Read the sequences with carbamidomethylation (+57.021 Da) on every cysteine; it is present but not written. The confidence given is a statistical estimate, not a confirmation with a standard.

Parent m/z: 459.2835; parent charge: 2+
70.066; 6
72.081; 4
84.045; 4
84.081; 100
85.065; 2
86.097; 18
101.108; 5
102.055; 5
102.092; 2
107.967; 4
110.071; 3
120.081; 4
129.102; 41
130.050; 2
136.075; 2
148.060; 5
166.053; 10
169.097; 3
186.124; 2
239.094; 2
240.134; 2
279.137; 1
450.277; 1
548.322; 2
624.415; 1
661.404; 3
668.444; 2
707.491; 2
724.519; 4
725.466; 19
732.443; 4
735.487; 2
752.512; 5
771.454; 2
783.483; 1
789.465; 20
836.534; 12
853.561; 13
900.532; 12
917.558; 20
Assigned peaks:
  84.081 K-NH3 immonium
  917.558 parent+
  789.465 y7+
  725.466 y7-CH4SO+
  86.097 L/I immonium
  166.053 y1+
  101.108 a1+
  752.512 b7+
  102.055 y1-CH4SO+
  724.519 a7+
  732.443 y6+
  169.097 b2-NH3+
  661.404 y5+
  668.444 y6-CH4SO+
  240.134 b3-NH3+
  186.124 b2+
  548.322 y4+
  735.487 b7-NH3+
  450.277 parent-H2O++
  279.137 y2+
Top hit: KGAIRLLM(ox), 0.99
PTMs: oxidation on M8 | Molecular formula: C40H76N12O10S | Backbone bonds with an ion: 6 of 7 | Protein's organism: Homo sapiens | Peptide ends: one end was not made by the enzyme | Order not shown by the fragments: R5-L6

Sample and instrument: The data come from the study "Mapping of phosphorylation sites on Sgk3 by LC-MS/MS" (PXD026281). Sample organism: Homo sapiens. Sample details: strain: HEK 293T cells (expression host); material: purified recombinant Sgk3 protein; extract: GluC digest. The digestion used Glu-C. Data were collected on Q Exactive. Fragment m/z values are singly charged equivalents where a charge could be assigned, and as recorded otherwise.